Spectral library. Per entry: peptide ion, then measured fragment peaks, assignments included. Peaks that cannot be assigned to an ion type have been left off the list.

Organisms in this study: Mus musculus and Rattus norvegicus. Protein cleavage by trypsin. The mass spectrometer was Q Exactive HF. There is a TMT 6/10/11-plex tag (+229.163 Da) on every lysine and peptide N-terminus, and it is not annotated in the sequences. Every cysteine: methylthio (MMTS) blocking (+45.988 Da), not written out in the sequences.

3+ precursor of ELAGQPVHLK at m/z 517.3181
110.071 853 (imm. H)
158.091 62 (internal-GQ-CO)
169.133 222 (internal-PV-CO)
186.086 94 (internal-GQ)
197.127 98 (internal-PV)
223.154 124 (internal-HL-CO)
230.169 1000 (tag ion)
251.149 124 (internal-HL)
313.711 415 (y3²⁺)
331.216 222 (a1)
359.210 408 (b1)
376.273 791 (y1)
411.771 67 (y5²⁺)
444.300 109 (a2)
472.294 413 (b2)
489.357 626 (y2)
511.644 59 (precursor-NH3³⁺)
515.336 60 (a3)
531.296 68 (b8²⁺)
543.331 445 (b3)
600.352 366 (b4)
626.415 508 (y3)
700.416 254 (a5)
725.484 67 (y4)
728.410 936 (b5)
822.537 79 (y5)
825.461 29 (b6)
896.534 56 (a7)
924.531 184 (b7)
Match confidence: 99%

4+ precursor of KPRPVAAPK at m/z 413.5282
112.086 49 (imm. R-NH3)
230.169 1000 (tag ion)
237.166 251 (y2²⁺)
268.164 54 (internal-PVA)
280.864 48 (b3³⁺)
294.216 241 (b1²⁺)
369.917 52 (b6³⁺)
376.273 564 (y1)
393.594 118 (b7³⁺)
420.792 62 (b3²⁺)
473.326 594 (y2)
510.338 171 (b5-NH3²⁺)
532.838 79 (y8²⁺)
544.365 72 (y3)
545.858 157 (b6-NH3²⁺)
554.370 91 (b6²⁺)
587.423 83 (b1)
589.889 216 (b7²⁺)
615.398 57 (y4)
Match confidence: 99%

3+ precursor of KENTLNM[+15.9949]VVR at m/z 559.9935
158.092 44 (y1-NH3)
175.118 110 (y1)
230.169 170 (tag ion)
294.216 13 (b1²⁺)
358.737 34 (b2²⁺)
373.254 13 (y3)
415.758 31 (b3²⁺)
466.282 44 (b4²⁺)
522.824 17 (b5²⁺)
538.661 1000 (precursor-CH4SO³⁺)
553.990 27 (precursor-H2O³⁺)
570.333 12 (y5-CH4SO)
579.845 48 (b6²⁺)
653.362 36 (b7²⁺)
Match confidence: 99%